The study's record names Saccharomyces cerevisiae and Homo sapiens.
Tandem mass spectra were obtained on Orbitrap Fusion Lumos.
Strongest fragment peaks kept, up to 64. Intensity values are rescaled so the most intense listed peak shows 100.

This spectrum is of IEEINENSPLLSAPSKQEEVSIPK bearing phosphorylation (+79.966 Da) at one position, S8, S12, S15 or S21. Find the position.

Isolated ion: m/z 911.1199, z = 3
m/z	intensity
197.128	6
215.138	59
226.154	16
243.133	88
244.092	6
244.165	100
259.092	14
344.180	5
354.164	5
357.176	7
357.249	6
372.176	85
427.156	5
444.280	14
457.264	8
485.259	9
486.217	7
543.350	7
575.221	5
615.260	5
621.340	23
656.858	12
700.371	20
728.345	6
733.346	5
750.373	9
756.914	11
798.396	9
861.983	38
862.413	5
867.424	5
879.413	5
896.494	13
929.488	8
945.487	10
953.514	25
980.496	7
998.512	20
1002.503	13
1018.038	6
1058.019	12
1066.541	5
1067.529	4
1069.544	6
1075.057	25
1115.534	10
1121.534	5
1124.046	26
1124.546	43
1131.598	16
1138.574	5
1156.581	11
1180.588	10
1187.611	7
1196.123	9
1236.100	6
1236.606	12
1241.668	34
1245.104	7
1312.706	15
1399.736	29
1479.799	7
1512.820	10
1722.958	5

Ion(s) y13++ at 700.371, y16++ at 861.983 and y13+ at 1399.736: match for S8, no match for S12. Judged by y16++ at 861.983, y11+ at 1241.668 and y13+ at 1399.736, the fit is to S8 and not to S15. Ion evidence (y11++ at 621.340, y11+ at 1241.668 and y13+ at 1399.736) fits S8, not S21. So it is S8: IEEINENS[Phospho]PLLSAPSKQEEVSIPK.

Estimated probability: 0.99
Peak identities:
a2+ 215.138
y2-H2O+ 226.154
b2+ 243.133
internal NE 244.092
y2+ 244.165
internal EE 259.092
a3+ 344.180
b3-H2O+ 354.164
internal EIN 357.176
y3+ 357.249
b3+ 372.176
y4+ 444.280
a4+ 457.264
b4+ 485.259
internal EEIN 486.217
y5+ 543.350
y11++ 621.340
y12++ 656.858
y13++ 700.371
b6+ 728.345
y14++ 756.914
y16++ 861.983
y17-H3PO4++ 896.494
y8+ 929.488
y17++ 945.487
y18-H3PO4++ 953.514
y18++ 1002.503
y19-H3PO4++ 1018.038
y19-H2O++ 1058.019
y20-H3PO4++ 1075.057
y20-NH3++ 1115.534
b10-H3PO4+ 1121.534
y20++ 1124.046
y20++ iso1 1124.546
y21-H3PO4++ 1131.598
y21++ 1180.588
y22-H3PO4++ 1196.123
y22-NH3++ 1236.606
y11+ 1241.668
y22++ 1245.104
y12+ 1312.706
y13+ 1399.736
y14+ 1512.820
y16+ 1722.958